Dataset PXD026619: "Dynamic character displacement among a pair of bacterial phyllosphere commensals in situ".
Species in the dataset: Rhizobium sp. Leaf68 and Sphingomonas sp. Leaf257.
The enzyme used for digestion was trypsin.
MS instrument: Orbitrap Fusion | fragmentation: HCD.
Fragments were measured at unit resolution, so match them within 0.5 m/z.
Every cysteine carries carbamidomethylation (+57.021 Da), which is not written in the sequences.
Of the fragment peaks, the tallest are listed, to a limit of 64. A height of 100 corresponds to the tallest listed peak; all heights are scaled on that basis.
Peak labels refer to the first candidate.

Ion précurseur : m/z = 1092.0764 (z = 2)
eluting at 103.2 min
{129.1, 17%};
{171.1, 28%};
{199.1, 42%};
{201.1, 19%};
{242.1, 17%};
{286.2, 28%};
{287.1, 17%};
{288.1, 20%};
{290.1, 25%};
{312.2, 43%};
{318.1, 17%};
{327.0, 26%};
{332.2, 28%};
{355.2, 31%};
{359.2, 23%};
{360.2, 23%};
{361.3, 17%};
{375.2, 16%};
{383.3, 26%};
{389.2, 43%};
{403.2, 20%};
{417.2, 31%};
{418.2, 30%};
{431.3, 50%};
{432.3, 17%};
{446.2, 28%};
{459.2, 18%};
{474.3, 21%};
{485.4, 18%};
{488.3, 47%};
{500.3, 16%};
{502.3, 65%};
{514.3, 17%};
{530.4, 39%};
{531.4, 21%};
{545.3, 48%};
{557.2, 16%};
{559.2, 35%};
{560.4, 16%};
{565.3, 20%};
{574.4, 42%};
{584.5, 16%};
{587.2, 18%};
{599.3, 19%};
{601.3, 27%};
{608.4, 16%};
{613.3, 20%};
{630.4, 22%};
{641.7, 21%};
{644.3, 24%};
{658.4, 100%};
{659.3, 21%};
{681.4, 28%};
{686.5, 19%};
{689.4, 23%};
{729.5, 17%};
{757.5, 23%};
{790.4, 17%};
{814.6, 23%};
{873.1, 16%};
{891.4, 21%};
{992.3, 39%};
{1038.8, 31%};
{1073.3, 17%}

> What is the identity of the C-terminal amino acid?
Residue: arginine (R).

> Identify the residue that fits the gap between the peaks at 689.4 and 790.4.
Between the peaks lies a gap of 101.0, matching threonine (T), for which the residue mass is 101.0.

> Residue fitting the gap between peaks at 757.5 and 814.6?
The observed gap, 57.1, agrees with the residue mass of glycine (G), 57.0.

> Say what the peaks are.
288.1 (y2), 359.2 (y3), 574.4 (y6), 689.4 (y7), 790.4 (y8), 891.4 (y9), 199.1 (b2), 312.2 (b3), 459.2 (b4), 530.4 (b5), 601.3 (b6), 658.4 (b7), 757.5 (b8), 814.6 (b9), 171.1 (a2), 431.3 (a4), 502.3 (a5), 630.4 (a7), 729.5 (a8), 659.3 (b7 iso1)

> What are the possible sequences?
VVIFAAGVGSPFFTTDSGAALR (0.99)

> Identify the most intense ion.
Ion: b7. m/z: 658.4. Corresponds to the first 7 residues (VVIFAAG), charge 1+.

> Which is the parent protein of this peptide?
Uridylate kinase (pyrH, A0ABU5LW38, Sphingomonas sanguinis), residues 128 to 149.

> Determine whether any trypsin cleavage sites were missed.
There are none.

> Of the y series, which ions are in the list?
y2, y3, y6, y7, y8 and y9.